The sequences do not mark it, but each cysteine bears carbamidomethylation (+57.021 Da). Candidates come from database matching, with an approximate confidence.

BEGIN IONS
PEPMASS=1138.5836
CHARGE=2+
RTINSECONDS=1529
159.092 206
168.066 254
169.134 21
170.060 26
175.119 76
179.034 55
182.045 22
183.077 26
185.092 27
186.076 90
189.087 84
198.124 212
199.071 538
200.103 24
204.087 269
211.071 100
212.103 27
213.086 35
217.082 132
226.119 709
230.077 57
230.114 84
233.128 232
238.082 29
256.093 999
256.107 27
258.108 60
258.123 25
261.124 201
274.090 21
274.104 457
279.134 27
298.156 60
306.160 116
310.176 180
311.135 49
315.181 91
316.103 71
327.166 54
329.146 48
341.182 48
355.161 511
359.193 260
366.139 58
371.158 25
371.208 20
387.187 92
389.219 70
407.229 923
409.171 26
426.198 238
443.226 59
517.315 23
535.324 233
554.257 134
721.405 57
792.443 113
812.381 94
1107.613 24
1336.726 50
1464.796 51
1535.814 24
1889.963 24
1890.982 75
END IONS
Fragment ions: 310.176 y2 +YK, 407.229 y3 +P, 535.324 y4 +K, 721.405 y5 +W, 792.443 y6 +A, 1107.613 y9 +TTI, 1336.726 y11 +TQ, 1464.796 y12 +Q, 1535.814 y13 +A, 1889.963 y16 +PQE, 217.082 b2 +DT, 274.104 b3 +G, 387.187 b4 +I, 812.381 b8, 389.219 y3-H2O, 517.315 y4-H2O, 199.071 b2-H2O, 256.093 b3-H2O, 189.087 a2, 359.193 a4, 198.124 internal PQ-CO, 200.103 internal AQ, 212.103 internal QT-H2O, 226.119 internal PQ, 230.114 internal QT, 233.128 internal PY-CO, 258.108 internal QE, 258.123 internal AW, 261.124 internal PY, 311.135 internal QEA-H2O, 315.181 internal WK, 329.146 internal QEA, 355.161 internal PQE, 371.208 internal IAW, 426.198 internal PQEA, 554.257 internal PQEAQ, 159.092 W immonium
Rank 1: DTGIPQEAQTQTTIAWKPYK
Posterior probability: 0.99
Modifications: none
Molecular formula: C102H158N26O33
Calculated monoisotopic mass: 2275.1485 Da
Precursor mass error: +1.8 ppm
Cleavages seen: 12 of 19
Precursor neutral mass: 2275.153 Da

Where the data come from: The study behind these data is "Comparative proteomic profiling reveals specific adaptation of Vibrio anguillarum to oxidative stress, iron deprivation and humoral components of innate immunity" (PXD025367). Cultures in LB with 2% salt (LBs20) at 25°C harvested at several OD600 values or grown in M9va with salmon serum; pellet and secretome separated, bead homogenization, TCA precipitation, trypsin digestion, nanoLC-MS/MS on Ultimate 3000 with Q Exactive. Peptides were produced with trypsin as the protease. MS instrument: Q Exactive | fragmentation: HCD.